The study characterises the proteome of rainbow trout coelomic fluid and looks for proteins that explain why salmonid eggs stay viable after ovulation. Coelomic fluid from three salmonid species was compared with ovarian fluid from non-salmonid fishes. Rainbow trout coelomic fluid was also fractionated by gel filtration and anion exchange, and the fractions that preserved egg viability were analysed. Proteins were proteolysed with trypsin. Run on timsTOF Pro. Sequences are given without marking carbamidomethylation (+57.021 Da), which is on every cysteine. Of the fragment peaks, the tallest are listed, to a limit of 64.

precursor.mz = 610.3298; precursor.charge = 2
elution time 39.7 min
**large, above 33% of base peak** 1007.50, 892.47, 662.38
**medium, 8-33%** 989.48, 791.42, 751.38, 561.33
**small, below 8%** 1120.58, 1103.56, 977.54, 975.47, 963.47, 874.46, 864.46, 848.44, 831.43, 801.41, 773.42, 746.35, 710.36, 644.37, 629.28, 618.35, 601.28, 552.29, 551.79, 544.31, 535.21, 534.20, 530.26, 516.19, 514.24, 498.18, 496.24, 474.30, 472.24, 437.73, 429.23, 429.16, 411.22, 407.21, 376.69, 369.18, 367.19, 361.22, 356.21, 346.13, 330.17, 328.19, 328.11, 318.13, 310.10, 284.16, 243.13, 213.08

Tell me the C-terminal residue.
It is arginine (R).

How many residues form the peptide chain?
11 amino acid residues.

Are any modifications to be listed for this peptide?
No, none to report.

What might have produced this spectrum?
* VLDTETSLVSR [confident]

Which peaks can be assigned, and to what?
y9	1007.50
y6	662.38
y8	892.47
y7	791.42
y5	561.33
y9-H2O	989.48
y10	1120.58
y4	474.30
y7-H2O	773.42
y8-H2O	874.46
y3	361.22
y6-H2O	644.37
b4	429.23
b3	328.19
b4-H2O	411.22
y10-NH3	1103.56
y10-H2O^2+ iso1	552.29
y8-H2O^2+	437.73
internal DTE	346.13
y10-H2O^2+	551.79
b7	746.35
internal DTE-H2O	328.11

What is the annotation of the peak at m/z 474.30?
It is y4 at m/z 474.30: the last 4 residues (LVSR), charge 1+.

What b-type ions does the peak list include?
b3, b4 and b7.

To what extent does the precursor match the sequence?
m/z calculated: 610.3301. Resulting error: -0.4 ppm.

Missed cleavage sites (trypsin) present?
None.